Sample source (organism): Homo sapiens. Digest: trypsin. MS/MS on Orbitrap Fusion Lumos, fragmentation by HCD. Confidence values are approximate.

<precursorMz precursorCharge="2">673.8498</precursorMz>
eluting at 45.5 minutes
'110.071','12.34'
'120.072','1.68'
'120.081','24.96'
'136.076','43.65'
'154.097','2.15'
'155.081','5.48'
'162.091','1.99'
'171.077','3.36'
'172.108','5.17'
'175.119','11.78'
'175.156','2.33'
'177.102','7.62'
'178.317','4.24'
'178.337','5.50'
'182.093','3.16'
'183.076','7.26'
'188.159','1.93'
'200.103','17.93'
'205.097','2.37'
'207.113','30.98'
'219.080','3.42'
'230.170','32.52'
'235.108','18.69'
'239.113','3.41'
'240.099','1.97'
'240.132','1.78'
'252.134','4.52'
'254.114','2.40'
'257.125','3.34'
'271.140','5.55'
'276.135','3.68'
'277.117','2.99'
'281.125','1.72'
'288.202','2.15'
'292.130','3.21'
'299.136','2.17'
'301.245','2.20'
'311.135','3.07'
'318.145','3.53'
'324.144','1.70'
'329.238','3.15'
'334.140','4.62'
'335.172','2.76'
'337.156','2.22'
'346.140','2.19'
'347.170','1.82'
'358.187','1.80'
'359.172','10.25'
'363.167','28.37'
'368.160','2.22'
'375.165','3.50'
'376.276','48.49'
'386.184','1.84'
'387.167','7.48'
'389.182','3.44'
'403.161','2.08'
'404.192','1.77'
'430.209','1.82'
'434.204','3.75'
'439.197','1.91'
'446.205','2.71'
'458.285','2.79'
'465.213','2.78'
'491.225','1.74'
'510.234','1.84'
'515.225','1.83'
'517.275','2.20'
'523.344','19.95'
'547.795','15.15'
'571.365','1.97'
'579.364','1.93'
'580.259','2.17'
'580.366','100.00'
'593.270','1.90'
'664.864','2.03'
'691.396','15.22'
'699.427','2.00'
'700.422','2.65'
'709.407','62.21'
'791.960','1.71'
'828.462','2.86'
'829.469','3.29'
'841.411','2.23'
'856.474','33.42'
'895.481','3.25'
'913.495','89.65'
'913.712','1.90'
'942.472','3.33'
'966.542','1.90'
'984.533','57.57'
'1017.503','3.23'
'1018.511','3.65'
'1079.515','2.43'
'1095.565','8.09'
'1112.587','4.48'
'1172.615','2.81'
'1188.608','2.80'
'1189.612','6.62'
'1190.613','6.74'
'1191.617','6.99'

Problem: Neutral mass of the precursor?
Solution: Evaluating 2 × (m/z − 1.00728) gives 1345.685 Da.

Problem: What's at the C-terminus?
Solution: K, lysine.

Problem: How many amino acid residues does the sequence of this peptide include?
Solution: A total of 10 residues.

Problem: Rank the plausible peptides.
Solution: YAQAGFEGFK[TMT6plex], 99%

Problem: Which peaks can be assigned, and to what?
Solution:
376.276 → y1 +K[TMT6plex]
523.344 → y2 +F
580.366 → y3 +G
709.407 → y4 +E
856.474 → y5 +F
913.495 → y6 +G
984.533 → y7 +A
1112.587 → y8 +Q
235.108 → b2 +YA
363.167 → b3 +Q
434.204 → b4 +A
491.225 → b5 +G
691.396 → y4-H2O
895.481 → y6-H2O
1095.565 → y8-NH3
547.795 → y8-H2O++
346.140 → b3-NH3
207.113 → a2
335.172 → a3
172.108 → int(AQ-CO)
177.102 → int(GF-CO)
200.103 → int(AQ)
205.097 → int(GF)
257.125 → int(QAG)
271.140 → int(AQA)
276.135 → int(AGF)
277.117 → int(FE)
334.140 → int(GFE)
404.192 → int(QAGF)
120.081 → immonium F
136.076 → immonium Y
230.170 → whole tag

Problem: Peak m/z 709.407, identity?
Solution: Peak m/z 709.407 -> y4: the last 4 residues (EGFK), charge 1+.